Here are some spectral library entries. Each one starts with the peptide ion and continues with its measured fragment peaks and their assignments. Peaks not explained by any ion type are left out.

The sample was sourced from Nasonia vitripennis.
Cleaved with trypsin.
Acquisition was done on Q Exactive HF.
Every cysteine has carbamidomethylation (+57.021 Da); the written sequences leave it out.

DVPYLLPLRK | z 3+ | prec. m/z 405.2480
84.081 7 immonium K-NH3
86.097 37 immonium L/I
129.102 8 y1-H2O
130.086 2 y1-NH3
136.076 7 immonium Y
147.112 5 y1
187.107 100 a2
199.180 7 LL-CO internal
215.102 13 b2
227.175 2 LL internal
233.128 36 PY-CO internal
249.157 2 YL-CO internal
257.177 4 y4++
261.123 32 PY internal
277.153 5 YL internal
303.211 1 y2
333.882 6 y8+++
374.205 21 PYL internal
416.300 1 y3
451.792 5 y7++
500.320 13 y8++
513.350 33 y4
626.433 18 y5
739.518 29 y6
902.573 14 y7
Confidence: 99%

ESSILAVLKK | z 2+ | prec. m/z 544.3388
84.045 9 immonium E-H2O
84.081 34 immonium K-NH3
86.097 100 immonium L/I
101.107 3 immonium K
102.055 12 a1
129.102 68 y1-H2O
130.086 18 y1-NH3
147.112 31 y1
189.087 11 a2
199.070 11 b2-H2O
217.082 9 b2
275.206 16 y2
284.196 7 LAV internal
286.102 10 b3-H2O
304.111 6 b3
388.294 14 y3
397.280 5 ILAV internal
399.186 18 b4-H2O
487.362 12 y4
512.271 7 b5-H2O
535.331 21 p-H2O++
558.397 34 y5
583.308 5 b6-H2O
671.480 41 y6
784.558 7 y7
871.600 12 y8
Confidence: 99%

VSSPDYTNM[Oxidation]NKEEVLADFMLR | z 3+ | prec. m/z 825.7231
175.118 29 y1
187.108 24 b2
566.307 15 y4
667.353 26 y11-NH3++
681.338 29 y5
732.304 48 b7-H2O
752.371 42 y6
797.403 33 y13-H2O++
865.449 41 y7
995.467 16 y16++
1052.993 12 y17++
1069.505 14 y18-CH4SO++
1093.549 29 y9
1101.500 35 y18++
1222.598 27 y10
1333.705 100 y11-NH3
Confidence: 99%

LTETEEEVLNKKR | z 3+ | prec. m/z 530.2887
175.119 54 y1
187.144 67 a2
197.128 27 b2-H2O
215.138 51 b2
303.213 12 y2
508.300 23 y8++
545.353 27 y4
563.809 12 y9-H2O++
572.818 18 y9++
614.832 8 y10-NH3++
623.343 71 y10++
658.435 31 y5
678.856 37 y11-H2O++
679.360 41 y11-H2O++ M+1
687.864 89 y11++
729.383 16 y12-H2O++
729.881 17 y12-NH3++
738.388 100 y12++
757.509 19 y6
1015.589 24 y8
1144.621 12 y9
1245.672 9 y10
Confidence: 99%